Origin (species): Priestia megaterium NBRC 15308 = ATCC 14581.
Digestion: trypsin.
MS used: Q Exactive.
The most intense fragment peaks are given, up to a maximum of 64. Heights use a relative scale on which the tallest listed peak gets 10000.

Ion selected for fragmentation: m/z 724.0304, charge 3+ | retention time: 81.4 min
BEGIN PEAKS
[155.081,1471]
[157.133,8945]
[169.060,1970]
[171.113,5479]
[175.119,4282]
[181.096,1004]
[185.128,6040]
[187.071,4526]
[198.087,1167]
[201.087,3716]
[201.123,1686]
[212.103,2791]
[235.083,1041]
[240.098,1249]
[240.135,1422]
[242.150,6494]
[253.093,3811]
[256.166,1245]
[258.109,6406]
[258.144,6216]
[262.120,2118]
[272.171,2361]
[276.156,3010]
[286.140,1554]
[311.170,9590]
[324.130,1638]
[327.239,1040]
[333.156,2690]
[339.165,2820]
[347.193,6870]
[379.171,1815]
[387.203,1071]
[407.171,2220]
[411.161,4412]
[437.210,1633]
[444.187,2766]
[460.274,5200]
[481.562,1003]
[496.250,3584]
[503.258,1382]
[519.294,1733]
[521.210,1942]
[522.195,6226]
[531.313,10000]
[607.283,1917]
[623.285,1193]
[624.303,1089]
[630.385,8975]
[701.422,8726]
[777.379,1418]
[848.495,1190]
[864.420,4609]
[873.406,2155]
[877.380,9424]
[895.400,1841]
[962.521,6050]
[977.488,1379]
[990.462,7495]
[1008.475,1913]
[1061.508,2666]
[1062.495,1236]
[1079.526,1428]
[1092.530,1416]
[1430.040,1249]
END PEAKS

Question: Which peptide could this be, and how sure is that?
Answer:
#1 EGAVQSAHDIAEGGFAVALAEK | 99%

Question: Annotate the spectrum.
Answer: y5 531.313, b9-H2O 877.380, y6 630.385, int(IA-CO) 157.133, y7 701.422, b10-H2O 990.462, y3 347.193, int(AVA) 242.150, b3 258.109, y2-H2O 258.144, y10 962.521, int(IA) 185.128, int(AV) 171.113, y4 460.274, b2 187.071, int(SAHD) 411.161, int(HD) 253.093, int(AE) 201.087, y2 276.156, b4-H2O 339.165, int(GGFA) 333.156, b11-H2O 1061.508, int(GGF) 262.120, b2-H2O 169.060, b10 1008.475, b9 895.400, int(AHD) 324.130, b11 1079.526, b3-H2O 240.098, int(ALA) 256.166, b11-NH3 1062.495, y8 848.495

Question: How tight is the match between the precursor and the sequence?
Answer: From the calculated m/z, 724.0307, an error of -0.4 ppm follows.

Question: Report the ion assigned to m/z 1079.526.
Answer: The peak at m/z 1079.526 is assigned to b11, which represents the first 11 residues (EGAVQSAHDIA), charge 1+.